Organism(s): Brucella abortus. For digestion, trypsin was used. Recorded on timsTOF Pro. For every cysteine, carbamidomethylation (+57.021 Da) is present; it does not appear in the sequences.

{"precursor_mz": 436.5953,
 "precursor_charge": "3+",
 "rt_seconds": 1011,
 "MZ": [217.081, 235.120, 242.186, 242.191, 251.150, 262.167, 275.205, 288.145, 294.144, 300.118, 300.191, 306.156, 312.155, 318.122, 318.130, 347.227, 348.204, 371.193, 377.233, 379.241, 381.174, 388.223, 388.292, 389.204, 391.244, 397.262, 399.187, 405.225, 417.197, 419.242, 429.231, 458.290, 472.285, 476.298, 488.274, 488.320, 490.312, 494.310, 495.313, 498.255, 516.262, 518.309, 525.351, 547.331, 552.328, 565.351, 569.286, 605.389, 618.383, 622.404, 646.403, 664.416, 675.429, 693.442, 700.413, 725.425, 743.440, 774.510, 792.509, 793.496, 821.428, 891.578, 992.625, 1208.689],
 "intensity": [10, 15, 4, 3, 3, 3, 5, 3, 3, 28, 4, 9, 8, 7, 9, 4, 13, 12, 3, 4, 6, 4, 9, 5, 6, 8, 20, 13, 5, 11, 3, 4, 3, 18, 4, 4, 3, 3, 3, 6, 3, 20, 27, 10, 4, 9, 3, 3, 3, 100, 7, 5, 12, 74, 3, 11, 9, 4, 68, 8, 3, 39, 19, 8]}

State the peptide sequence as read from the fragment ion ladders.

Charge 3+ and m/z 436.5953 put the neutral mass of the precursor at 1306.764 Da.

y series read C-terminus first; origin at water plus a proton (19.018):
y2 275.205: +256.187 = a gap consistent with K + K
y3 388.292: +113.087 = L/I
y4 525.351: +137.059 = H
y5 622.404: +97.053 = P
y6 693.442: +71.038 = A
y7 792.509: +99.067 = V
y8 891.578: +99.069 = V
y9 992.625: +101.047 = T
y11 1208.689: +216.064 = possibly D + T, or E + S
Remainder from the last y ion to MH+: 99.08 = V

Start at 1.007 (a proton) and follow the b series from the N-terminus:
b ion 417.197: +416.190 = a gap, not read here
b ion 516.262: +99.065 = V

So far the sequence reads V[216.064]TVVAPHL[256.187], with masses in place of the unread parts. L = Leu or Ile.

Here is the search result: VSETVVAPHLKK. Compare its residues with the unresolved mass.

216.064 = SE (calculated 216.075)
256.187 = KK (calculated 256.190)
Calculated mass 1306.761 Da; observed 1306.764 Da.

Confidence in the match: firm
Peak annotations: internal SE (217.081), internal PH (235.120), internal LK (242.186), internal HL (251.150), y2 (275.205), internal SET-H2O (300.118), internal TVV (300.191), internal APH (306.156), internal SET (318.130), y6^2 (347.227), internal PHL (348.204), y3 (388.292), a4 (389.204), b4-H2O (399.187), internal VAPH (405.225), b4 (417.197), internal APHL (419.242), internal ETVV (429.231), internal PHLK (476.298), a5 (488.274), b5-H2O (498.255), b5 (516.262), y4 (525.351), y10-H2O^2 (552.328), y5 (622.404), y6 (693.442), y7 (792.509), y8 (891.578), y9 (992.625), y11 (1208.689)